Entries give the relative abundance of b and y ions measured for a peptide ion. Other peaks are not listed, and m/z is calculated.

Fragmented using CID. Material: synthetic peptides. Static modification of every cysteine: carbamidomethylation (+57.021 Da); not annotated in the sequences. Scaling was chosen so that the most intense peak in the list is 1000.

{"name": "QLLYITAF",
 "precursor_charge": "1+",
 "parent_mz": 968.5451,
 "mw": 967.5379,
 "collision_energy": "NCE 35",
 "ions": [[338.171, 40, "y(3)"], [355.234, 90, "b(3)"], [451.255, 10, "y(4)"], [518.297, 190, "b(4)"], [614.318, 340, "y(5)"], [631.381, 320, "b(5)"], [727.403, 40, "y(6)"], [732.429, 240, "b(6)"], [803.466, 1000, "b(7)"], [840.487, 20, "y(7)"]]}

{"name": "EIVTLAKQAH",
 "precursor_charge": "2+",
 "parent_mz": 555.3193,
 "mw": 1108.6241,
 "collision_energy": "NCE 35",
 "ions": [[156.077, 80, "y(1)"], [227.114, 150, "y(2)"], [243.134, 300, "b(2)"], [277.656, 10, "y(5)^2"], [334.198, 60, "y(6)^2"], [342.202, 140, "b(3)"], [355.172, 150, "y(3)"], [384.722, 390, "y(7)^2"], [434.256, 1000, "y(8)^2"], [442.266, 40, "b(8)^2"], [443.250, 180, "b(4)"], [477.785, 20, "b(9)^2"], [483.267, 460, "y(4)"], [490.798, 140, "y(9)^2"], [627.371, 140, "b(6)"], [667.389, 430, "y(6)"], [755.466, 80, "b(7)"], [768.436, 870, "y(7)"], [867.505, 440, "y(8)"], [883.525, 110, "b(8)"], [954.562, 650, "b(9)"]]}

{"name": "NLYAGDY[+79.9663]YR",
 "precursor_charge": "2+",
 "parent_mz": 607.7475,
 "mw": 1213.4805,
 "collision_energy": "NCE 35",
 "ions": [[228.134, 180, "b(2)"], [338.182, 30, "y(2)"], [391.198, 650, "b(3)"], [462.235, 300, "b(4)"], [494.184, 370, "y(7)^2"], [519.256, 30, "b(5)"], [550.726, 100, "y(8)^2"], [581.212, 90, "y(3)"], [634.283, 30, "b(6)"], [696.239, 80, "y(4)"], [753.260, 760, "y(5)"], [824.297, 1000, "y(6)"], [877.313, 20, "b(7)"], [987.361, 990, "y(7)"], [1040.376, 20, "b(8)"]]}

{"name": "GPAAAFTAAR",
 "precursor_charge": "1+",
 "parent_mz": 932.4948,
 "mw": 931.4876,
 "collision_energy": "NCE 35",
 "ions": [[297.156, 214, "b(4)"], [317.193, 161, "y(3)"], [368.193, 661, "b(5)"], [418.241, 268, "y(4)"], [515.261, 1000, "b(6)"], [565.309, 303, "y(5)"], [616.309, 571, "b(7)"], [636.346, 393, "y(6)"], [687.346, 821, "b(8)"], [707.383, 732, "y(7)"], [758.383, 750, "b(9)"], [778.421, 893, "y(8)"], [875.473, 303, "y(9)"]]}

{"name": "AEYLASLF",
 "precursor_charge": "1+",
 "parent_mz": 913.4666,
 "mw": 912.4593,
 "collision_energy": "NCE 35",
 "ions": [[364.150, 14, "b(3)"], [477.234, 43, "b(4)"], [548.271, 129, "b(5)"], [550.324, 29, "y(5)"], [635.304, 200, "b(6)"], [713.387, 100, "y(6)"], [748.388, 1000, "b(7)"], [842.429, 43, "y(7)"]]}